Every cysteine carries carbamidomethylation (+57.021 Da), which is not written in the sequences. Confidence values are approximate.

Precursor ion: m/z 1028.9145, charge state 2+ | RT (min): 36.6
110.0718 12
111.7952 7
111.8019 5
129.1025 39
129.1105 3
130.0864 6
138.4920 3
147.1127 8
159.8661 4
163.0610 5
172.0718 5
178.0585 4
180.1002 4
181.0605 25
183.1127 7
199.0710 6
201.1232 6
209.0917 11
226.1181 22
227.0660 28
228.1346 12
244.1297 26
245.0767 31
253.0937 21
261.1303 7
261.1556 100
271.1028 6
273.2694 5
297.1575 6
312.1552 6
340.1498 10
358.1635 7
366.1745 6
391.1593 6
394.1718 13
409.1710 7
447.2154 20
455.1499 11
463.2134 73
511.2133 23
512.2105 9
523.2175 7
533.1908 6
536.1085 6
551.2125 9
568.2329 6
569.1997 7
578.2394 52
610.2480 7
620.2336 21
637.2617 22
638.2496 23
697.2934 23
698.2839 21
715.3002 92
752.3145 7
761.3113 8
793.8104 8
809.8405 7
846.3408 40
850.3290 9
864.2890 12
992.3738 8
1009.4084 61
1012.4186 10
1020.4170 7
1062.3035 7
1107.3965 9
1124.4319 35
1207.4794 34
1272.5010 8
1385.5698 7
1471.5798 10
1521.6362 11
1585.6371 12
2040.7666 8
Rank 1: EDLNGGSLM[Oxidation]DYMHDSDNK 0.99
Modifications: oxidation on M9; Calculated mass: 2055.8150 Da; Intensity explained: 64%; Backbone bonds with an ion: 12 of 17; Species: Homo sapiens; Measured neutral mass: 2055.814 Da
Assigned peaks: 147.1127: y1 | 261.1556: y2 | 463.2134: y4 | 578.2394: y5 | 715.3002: y6 | 846.3408: y7 | 1009.4084: y8 | 1124.4319: y9 | 1471.5798: y12 | 1585.6371: y14 | 850.3290: y15 2+ | 245.0767: b2 | 358.1635: b3 | 129.1025: y1-H2O | 130.0864: y1-NH3 | 244.1297: y2-NH3 | 697.2934: y6-H2O | 992.3738: y8-NH3 | 1107.3965: y9-NH3 | 1521.6362: y14-CH4SO | 227.0660: b2-H2O | 340.1498: b3-H2O | 511.2133: b5-H2O | 568.2329: b6-H2O | 172.0718: NG internal | 183.1127: SL-H2O internal | 201.1232: SL internal | 228.1346: LN internal | 253.0937: HD internal | 455.1499: HDSD internal | 110.0718: immonium H

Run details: Organism: Homo sapiens. Proteins were proteolysed with trypsin. The technique used to fragment the peptides was HCD.